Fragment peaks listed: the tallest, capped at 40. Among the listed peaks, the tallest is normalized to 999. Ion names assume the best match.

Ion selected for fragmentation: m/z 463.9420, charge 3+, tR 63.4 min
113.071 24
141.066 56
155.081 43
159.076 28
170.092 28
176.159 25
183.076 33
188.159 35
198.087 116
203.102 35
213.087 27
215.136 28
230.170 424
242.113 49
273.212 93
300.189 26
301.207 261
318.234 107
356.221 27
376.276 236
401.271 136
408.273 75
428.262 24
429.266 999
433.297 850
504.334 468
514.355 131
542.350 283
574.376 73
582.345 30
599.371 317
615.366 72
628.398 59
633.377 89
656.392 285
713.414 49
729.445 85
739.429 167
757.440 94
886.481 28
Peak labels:
ion	m/z
y1 +K(+229.16)	376.276
y2 +G	433.297
y3 +A	504.334
y4 +E	633.377
b1 +(+229.16)-A	301.207
b2 +Q	429.266
b3 +L	542.350
b4 +G	599.371
b5 +G	656.392
b6 +T	757.440
b7 +E	886.481
y4-H2O	615.366
b4-NH3	582.345
b6-H2O	739.429
a1	273.212
a2	401.271
a3	514.355
a5	628.398
a6	729.445
int GT-H2O	141.066
int GT	159.076
tag ion	230.170
Assignment: (+229.16)-AQLGGTEAGK(+229.16), 99%
Monoisotopic mass: 1388.8029 Da | Share of listed intensity explained: 86% | Backbone bonds with an ion: 9 of 9 | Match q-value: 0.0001 | Measured neutral mass: 1388.804 Da | Stretches of unproven order: none

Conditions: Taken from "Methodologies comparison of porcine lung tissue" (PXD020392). Source organism: Sus scrofa domesticus. Protein digestion was performed with trypsin. Acquisition: HCD on Orbitrap Fusion Lumos.